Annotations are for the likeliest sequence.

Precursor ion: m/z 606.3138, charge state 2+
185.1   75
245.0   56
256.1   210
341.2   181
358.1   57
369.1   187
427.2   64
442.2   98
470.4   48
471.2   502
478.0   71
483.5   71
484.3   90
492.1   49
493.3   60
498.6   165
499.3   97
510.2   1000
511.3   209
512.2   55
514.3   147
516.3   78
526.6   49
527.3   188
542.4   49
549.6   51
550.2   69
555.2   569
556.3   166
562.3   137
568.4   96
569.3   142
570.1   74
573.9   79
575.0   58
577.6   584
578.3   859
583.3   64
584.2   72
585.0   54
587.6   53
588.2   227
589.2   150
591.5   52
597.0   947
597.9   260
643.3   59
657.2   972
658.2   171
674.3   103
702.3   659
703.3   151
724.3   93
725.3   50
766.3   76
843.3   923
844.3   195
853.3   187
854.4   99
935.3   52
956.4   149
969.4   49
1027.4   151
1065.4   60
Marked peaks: 510.2: y4; 657.2: y5; 597.0: p-H2O(2+); 843.3: y6; 702.3: b6; 555.2: b5; 256.1: b3; 511.3: y4 M+1; 844.3: y6 M+1; 527.3: a5; 369.1: b4; 341.2: a4; 658.2: y5 M+1; 556.3: b5 M+1; 703.3: b6 M+1; 1027.4: y8; 956.4: y7; 514.3: y8(2+); 674.3: a6; 185.1: b2; 1065.4: b9; 549.6: y9(2+); 492.1: y4-H2O
Peptide candidates: {"LAALWFPEHQ": "high, 99%"}
Modifications: none
Chemical formula: C59H82N14O14
Peptide ends: one end was not made by the enzyme
Order not fixed by the main ion series: P7-H9

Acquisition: The instrument was Orbitrap Fusion ETD, and the fragmentation method was CID. Low-resolution MS/MS; allow 0.5 m/z on fragment masses. The peptides are synthetic standards.